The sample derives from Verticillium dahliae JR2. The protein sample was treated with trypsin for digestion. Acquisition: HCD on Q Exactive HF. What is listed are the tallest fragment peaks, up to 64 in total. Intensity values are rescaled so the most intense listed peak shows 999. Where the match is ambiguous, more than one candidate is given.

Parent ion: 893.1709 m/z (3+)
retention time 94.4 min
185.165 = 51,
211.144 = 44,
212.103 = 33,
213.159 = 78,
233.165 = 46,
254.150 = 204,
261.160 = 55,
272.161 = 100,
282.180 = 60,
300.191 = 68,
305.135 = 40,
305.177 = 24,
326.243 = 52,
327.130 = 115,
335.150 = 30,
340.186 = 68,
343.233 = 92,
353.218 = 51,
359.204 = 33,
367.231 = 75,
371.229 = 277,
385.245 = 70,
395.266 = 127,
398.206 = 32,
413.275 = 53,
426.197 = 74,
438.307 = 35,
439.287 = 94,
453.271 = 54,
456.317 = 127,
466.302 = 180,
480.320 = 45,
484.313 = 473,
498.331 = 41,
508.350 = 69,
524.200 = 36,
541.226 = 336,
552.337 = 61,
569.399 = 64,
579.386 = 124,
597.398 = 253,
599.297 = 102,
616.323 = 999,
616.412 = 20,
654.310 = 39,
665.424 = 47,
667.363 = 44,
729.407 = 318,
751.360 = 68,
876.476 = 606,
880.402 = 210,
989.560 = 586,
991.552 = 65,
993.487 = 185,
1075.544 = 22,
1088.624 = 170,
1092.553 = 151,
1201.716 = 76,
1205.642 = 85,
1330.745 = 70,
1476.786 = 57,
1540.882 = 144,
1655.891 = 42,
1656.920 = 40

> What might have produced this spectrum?
ASLVLIPNDVDPIELVIFLPALC[+57.0215]R
Match confidence: 0.99
Alternatives: none found

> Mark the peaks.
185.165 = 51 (internal LV-CO),
211.144 = 44 (internal IP),
212.103 = 33 (internal PN),
213.159 = 78 (internal LV),
233.165 = 46 (internal IF-CO),
254.150 = 204 (b3-H2O),
261.160 = 55 (internal IF),
272.161 = 100 (b3),
282.180 = 60 (internal LPA),
300.191 = 68 (internal SLV),
305.135 = 40 (n/a),
305.177 = 24 (n/a),
326.243 = 52 (internal LVL),
327.130 = 115 (internal PND),
335.150 = 30 (y2),
340.186 = 68 (internal PIE),
343.233 = 92 (a4),
353.218 = 51 (b4-H2O),
359.204 = 33 (n/a),
367.231 = 75 (n/a),
371.229 = 277 (b4),
385.245 = 70 (n/a),
395.266 = 127 (internal LPAL),
398.206 = 32 (n/a),
413.275 = 53 (internal SLVL),
426.197 = 74 (internal PNDV),
438.307 = 35 (n/a),
439.287 = 94 (n/a),
453.271 = 54 (internal PIEL),
456.317 = 127 (a5),
466.302 = 180 (b5-H2O),
480.320 = 45 (n/a),
484.313 = 473 (b5),
498.331 = 41 (n/a),
508.350 = 69 (n/a),
524.200 = 36 (n/a),
541.226 = 336 (internal PNDVD),
552.337 = 61 (internal PIELV),
569.399 = 64 (a6),
579.386 = 124 (b6-H2O),
597.398 = 253 (b6),
599.297 = 102 (y5-NH3),
616.323 = 999 (y5),
616.412 = 20 (n/a),
654.310 = 39 (n/a),
665.424 = 47 (internal PIELVI),
667.363 = 44 (n/a),
729.407 = 318 (y6),
751.360 = 68 (n/a),
876.476 = 606 (y7),
880.402 = 210 (n/a),
989.560 = 586 (y8),
991.552 = 65 (n/a),
993.487 = 185 (n/a),
1075.544 = 22 (n/a),
1088.624 = 170 (y9),
1092.553 = 151 (n/a),
1201.716 = 76 (y10),
1205.642 = 85 (n/a),
1330.745 = 70 (y11),
1476.786 = 57 (b14),
1540.882 = 144 (y13),
1655.891 = 42 (n/a),
1656.920 = 40 (n/a)

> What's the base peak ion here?
m/z 616.323, ion y5, the last 5 residues (PALCR), charge 1+.

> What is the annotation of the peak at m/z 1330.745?
The peak at m/z 1330.745 is y11: the last 11 residues (ELVIFLPALCR), charge 1+.